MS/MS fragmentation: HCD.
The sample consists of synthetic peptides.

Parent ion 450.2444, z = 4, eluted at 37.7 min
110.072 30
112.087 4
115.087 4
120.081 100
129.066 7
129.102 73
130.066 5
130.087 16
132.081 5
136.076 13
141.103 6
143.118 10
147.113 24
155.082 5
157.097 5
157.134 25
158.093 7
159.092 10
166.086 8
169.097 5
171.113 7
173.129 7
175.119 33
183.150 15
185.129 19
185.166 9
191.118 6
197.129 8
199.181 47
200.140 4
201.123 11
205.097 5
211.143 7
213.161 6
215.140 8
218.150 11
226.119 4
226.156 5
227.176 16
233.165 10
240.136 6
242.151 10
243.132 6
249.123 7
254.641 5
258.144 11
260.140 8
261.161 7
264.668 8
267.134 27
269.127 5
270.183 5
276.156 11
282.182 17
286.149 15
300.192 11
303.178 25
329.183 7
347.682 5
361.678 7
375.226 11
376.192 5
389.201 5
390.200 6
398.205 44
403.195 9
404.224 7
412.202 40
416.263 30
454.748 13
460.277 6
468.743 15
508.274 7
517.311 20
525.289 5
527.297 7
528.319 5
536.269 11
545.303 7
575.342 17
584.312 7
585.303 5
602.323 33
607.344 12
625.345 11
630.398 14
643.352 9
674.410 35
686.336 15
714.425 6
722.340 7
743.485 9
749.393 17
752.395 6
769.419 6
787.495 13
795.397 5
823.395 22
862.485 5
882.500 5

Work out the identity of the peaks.
175.12 -> y1 | 303.18 -> y2 | 416.26 -> y3 | 545.30 -> y4 | 602.32 -> y5 | 749.39 -> y6 | 862.49 -> y7 | 686.34 -> b6 | 823.40 -> b7 | 412.20 -> b7++ | 468.74 -> b8++ | 525.29 -> b9++ | 158.09 -> y1-NH3 | 286.15 -> y2-NH3 | 527.30 -> y4-H2O | 584.31 -> y5-H2O | 585.30 -> y5-NH3 | 403.20 -> b7-H2O++ | 260.14 -> a2 | 795.40 -> a7 | 110.07 -> imm. H | 112.09 -> imm. R-NH3 | 120.08 -> imm. F | 159.09 -> imm. W

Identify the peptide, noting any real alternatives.
TWNRAGHLLFGELQR (99%)